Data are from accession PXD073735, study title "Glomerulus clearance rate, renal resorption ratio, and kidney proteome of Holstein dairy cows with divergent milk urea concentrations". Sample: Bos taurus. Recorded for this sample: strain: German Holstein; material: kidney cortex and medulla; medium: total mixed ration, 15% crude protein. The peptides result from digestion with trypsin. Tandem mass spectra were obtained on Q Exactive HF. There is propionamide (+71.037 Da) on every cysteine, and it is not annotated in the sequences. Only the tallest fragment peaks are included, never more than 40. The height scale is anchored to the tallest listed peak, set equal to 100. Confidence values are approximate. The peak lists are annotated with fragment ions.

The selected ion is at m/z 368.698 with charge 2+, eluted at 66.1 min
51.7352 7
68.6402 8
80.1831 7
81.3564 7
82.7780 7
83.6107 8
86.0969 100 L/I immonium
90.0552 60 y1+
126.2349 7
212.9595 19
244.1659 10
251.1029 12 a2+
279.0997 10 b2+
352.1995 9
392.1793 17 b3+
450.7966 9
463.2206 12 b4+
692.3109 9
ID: DYLAAIA - fair / DYLAALA - speculative
These differ only by I and L, which have the same mass.
Observed mass: 735.381 Da